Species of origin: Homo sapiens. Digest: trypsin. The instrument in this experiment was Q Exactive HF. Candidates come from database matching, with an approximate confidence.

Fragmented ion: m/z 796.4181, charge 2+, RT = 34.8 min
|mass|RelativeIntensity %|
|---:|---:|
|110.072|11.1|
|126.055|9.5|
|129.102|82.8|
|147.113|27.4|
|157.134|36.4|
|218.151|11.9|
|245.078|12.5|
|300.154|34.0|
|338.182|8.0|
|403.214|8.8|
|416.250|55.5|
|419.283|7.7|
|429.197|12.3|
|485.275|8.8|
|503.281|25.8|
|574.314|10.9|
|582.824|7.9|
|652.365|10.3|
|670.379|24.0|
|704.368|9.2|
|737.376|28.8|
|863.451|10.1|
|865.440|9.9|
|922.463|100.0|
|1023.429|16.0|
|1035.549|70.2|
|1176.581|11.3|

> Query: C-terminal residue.
The residue is lysine (K).

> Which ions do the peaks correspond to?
{"129.102": "y1-H2O", "147.113": "y1", "157.134": "a2", "218.151": "y2", "245.078": "N[+0.9840]E internal", "300.154": "b3", "416.250": "y4", "429.197": "b4", "485.275": "y5-H2O", "503.281": "y5", "574.314": "y6", "652.365": "b6-H2O", "670.379": "b6", "704.368": "y13++", "737.376": "y7", "865.440": "y8", "922.463": "y9", "1035.549": "y10", "1176.581": "b11"}

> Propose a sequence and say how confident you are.
AIN[+0.9840]EKLGQYASPTAK
Confidence in the match: high
Other possibilities: n/a

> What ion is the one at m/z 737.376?
The annotation at m/z 737.376 is y7, which stands for the last 7 residues (YASPTAK), charge 1+.

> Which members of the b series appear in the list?
b3, b4, b6 and b11.

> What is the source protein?
Complement C4-A (C4A, P0C0L4), residues 686 to 700 (other genes whose proteins hold it: 1).